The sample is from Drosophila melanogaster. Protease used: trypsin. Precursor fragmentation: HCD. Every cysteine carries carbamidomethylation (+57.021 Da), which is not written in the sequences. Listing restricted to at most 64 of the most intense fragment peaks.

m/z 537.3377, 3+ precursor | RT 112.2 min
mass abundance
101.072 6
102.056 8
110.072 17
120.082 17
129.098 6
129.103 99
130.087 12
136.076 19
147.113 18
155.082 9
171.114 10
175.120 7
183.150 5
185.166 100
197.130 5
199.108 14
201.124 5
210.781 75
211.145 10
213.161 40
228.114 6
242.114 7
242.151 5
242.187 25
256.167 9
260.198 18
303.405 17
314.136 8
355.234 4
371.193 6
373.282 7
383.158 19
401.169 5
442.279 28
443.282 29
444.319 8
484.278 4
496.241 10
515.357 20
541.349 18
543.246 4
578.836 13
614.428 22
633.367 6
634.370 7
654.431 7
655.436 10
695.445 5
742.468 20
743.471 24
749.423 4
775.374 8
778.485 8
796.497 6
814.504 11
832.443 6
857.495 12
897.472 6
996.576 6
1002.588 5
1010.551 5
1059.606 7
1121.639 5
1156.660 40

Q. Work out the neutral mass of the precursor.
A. A neutral mass of 1608.991 Da follows from (m/z − 1.00728) × 3.

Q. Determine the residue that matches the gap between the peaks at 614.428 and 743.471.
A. Measured gap 129.043 versus residue mass 129.043: a match to glutamate (E).

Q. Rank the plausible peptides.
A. LVLKPGSTAEVAAILK
Estimated confidence: 99%
Competing matches: -

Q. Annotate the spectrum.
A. imm. E = 102.056, y_1-18 = 129.103, y_1-17 = 130.087, y_1 = 147.113, a_2 = 185.166, b_2 = 213.161, int PGS = 242.114, int VAA = 242.151, y_2-18 = 242.187, int AAI = 256.167, y_2 = 260.198, int VAAI = 355.234, int AEVA = 371.193, y_3 = 373.282, y_4 = 444.319, y_5 = 515.357, int PGSTAE = 543.246, y_12^2 = 578.836, y_6 = 614.428, y_13-17^2 = 634.370, b_7 = 695.445, y_7 = 743.471, b_8-18 = 778.485, b_8 = 796.497, y_8 = 814.504, b_10 = 996.576, y_10 = 1002.588, y_11 = 1059.606, y_12 = 1156.660

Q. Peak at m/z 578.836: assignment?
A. The annotation at m/z 578.836 is y_12^2, which stands for the last 12 residues (PGSTAEVAAILK), charge 2+.

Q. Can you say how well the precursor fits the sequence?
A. theoretical_mz=537.3344; error=+6.1 ppm.